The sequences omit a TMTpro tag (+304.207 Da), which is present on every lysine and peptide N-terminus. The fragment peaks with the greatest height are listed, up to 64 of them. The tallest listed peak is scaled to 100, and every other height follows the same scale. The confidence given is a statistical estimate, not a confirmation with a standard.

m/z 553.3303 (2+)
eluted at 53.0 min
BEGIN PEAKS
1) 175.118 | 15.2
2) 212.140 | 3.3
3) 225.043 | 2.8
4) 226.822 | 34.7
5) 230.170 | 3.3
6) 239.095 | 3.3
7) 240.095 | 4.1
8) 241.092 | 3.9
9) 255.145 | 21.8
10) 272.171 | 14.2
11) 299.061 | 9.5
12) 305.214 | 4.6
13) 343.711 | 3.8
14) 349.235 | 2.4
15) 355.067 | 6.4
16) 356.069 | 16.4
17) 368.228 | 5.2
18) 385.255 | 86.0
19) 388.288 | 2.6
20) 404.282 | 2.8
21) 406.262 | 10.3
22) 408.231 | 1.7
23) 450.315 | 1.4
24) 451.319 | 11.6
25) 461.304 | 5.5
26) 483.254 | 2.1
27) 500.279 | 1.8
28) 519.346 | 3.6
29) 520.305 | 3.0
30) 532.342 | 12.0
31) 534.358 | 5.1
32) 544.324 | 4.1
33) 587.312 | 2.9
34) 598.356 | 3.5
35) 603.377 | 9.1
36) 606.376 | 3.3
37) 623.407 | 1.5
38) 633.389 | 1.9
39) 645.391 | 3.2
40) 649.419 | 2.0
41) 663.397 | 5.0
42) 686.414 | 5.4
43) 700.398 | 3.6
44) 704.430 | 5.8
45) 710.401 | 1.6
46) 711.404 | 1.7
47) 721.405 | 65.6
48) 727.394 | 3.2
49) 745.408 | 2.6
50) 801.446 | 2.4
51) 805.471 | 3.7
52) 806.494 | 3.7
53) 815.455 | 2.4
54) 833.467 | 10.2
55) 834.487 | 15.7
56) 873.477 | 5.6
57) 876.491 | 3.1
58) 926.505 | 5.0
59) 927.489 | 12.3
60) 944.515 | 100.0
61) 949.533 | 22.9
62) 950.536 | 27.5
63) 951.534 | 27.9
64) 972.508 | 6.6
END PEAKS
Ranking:
#1 TLSDLPR - 0.99
Chemical formula: C42[13C]7H85N11[15N]2O15
Monoisotopic mass: 1104.6464 Da
Matched intensity: 39%
Precursor neutral mass: 1104.646 Da
Residues whose order the peaks leave open: none
Fragment ions:
BEGIN PEAKS
1) 175.118 | 15.2 "y1"
2) 212.140 | 3.3 "?"
3) 225.043 | 2.8 "?"
4) 226.822 | 34.7 "?"
5) 230.170 | 3.3 "?"
6) 239.095 | 3.3 "?"
7) 240.095 | 4.1 "?"
8) 241.092 | 3.9 "?"
9) 255.145 | 21.8 "y2-NH3"
10) 272.171 | 14.2 "y2"
11) 299.061 | 9.5 "?"
12) 305.214 | 4.6 "cleaved tag"
13) 343.711 | 3.8 "?"
14) 349.235 | 2.4 "?"
15) 355.067 | 6.4 "?"
16) 356.069 | 16.4 "?"
17) 368.228 | 5.2 "y3-NH3"
18) 385.255 | 86.0 "y3"
19) 388.288 | 2.6 "?"
20) 404.282 | 2.8 "?"
21) 406.262 | 10.3 "b1"
22) 408.231 | 1.7 "?"
23) 450.315 | 1.4 "?"
24) 451.319 | 11.6 "?"
25) 461.304 | 5.5 "?"
26) 483.254 | 2.1 "y4-NH3"
27) 500.279 | 1.8 "y4"
28) 519.346 | 3.6 "b2"
29) 520.305 | 3.0 "?"
30) 532.342 | 12.0 "?"
31) 534.358 | 5.1 "?"
32) 544.324 | 4.1 "precursor-H2O 2+"
33) 587.312 | 2.9 "y5"
34) 598.356 | 3.5 "?"
35) 603.377 | 9.1 "?"
36) 606.376 | 3.3 "b3"
37) 623.407 | 1.5 "?"
38) 633.389 | 1.9 "?"
39) 645.391 | 3.2 "?"
40) 649.419 | 2.0 "?"
41) 663.397 | 5.0 "?"
42) 686.414 | 5.4 "?"
43) 700.398 | 3.6 "y6"
44) 704.430 | 5.8 "?"
45) 710.401 | 1.6 "?"
46) 711.404 | 1.7 "?"
47) 721.405 | 65.6 "b4"
48) 727.394 | 3.2 "?"
49) 745.408 | 2.6 "?"
50) 801.446 | 2.4 "?"
51) 805.471 | 3.7 "?"
52) 806.494 | 3.7 "a5"
53) 815.455 | 2.4 "?"
54) 833.467 | 10.2 "?"
55) 834.487 | 15.7 "b5"
56) 873.477 | 5.6 "?"
57) 876.491 | 3.1 "?"
58) 926.505 | 5.0 "?"
59) 927.489 | 12.3 "?"
60) 944.515 | 100.0 "?"
61) 949.533 | 22.9 "?"
62) 950.536 | 27.5 "?"
63) 951.534 | 27.9 "?"
64) 972.508 | 6.6 "?"
END PEAKS

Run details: The peptides come from proteins digested with trypsin. Spectra from Orbitrap Fusion Lumos.